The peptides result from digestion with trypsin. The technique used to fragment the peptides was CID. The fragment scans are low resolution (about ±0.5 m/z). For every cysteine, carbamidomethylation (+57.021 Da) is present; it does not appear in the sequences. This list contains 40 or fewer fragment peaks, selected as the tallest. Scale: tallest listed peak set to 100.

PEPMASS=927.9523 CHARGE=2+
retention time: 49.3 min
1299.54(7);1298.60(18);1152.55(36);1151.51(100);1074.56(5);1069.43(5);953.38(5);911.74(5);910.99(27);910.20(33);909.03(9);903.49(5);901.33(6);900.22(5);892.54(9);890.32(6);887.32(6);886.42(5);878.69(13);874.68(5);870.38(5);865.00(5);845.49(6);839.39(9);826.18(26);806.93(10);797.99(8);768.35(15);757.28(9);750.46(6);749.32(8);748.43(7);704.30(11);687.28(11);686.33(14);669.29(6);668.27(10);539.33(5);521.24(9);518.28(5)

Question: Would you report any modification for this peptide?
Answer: No, none.

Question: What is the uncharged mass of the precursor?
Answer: 1853.890 Da, the result of (m/z minus 1.00728) times 2.

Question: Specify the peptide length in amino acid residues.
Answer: Its length is 16 residues.

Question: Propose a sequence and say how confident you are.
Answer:
  ELVNTFPTNASYNTQR, confident

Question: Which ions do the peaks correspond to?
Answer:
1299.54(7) y11 13C;1298.60(18) y11;1152.55(36) y10 13C;1151.51(100) y10;1074.56(5) none;1069.43(5) b10-H2O;953.38(5) y8;911.74(5) none;910.99(27) none;910.20(33) none;909.03(9) none;903.49(5) none;901.33(6) none;900.22(5) none;892.54(9) none;890.32(6) none;887.32(6) none;886.42(5) none;878.69(13) none;874.68(5) none;870.38(5) none;865.00(5) none;845.49(6) none;839.39(9) y7;826.18(26) none;806.93(10) y14++;797.99(8) y14-H2O++;768.35(15) y6;757.28(9) y13++;750.46(6) none;749.32(8) none;748.43(7) y13-H2O++;704.30(11) b6;687.28(11) none;686.33(14) b6-H2O;669.29(6) none;668.27(10) none;539.33(5) b5-H2O;521.24(9) none;518.28(5) y4

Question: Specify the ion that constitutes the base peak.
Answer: m/z 1151.51 represents y10, namely the last 10 residues (PTNASYNTQR), charge 1+.

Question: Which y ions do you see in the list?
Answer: y4, y6, y7, y8, y10, y11, y13 and y14.

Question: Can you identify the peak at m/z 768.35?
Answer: At m/z 768.35 the ion is y6, which denotes the last 6 residues (SYNTQR), charge 1+.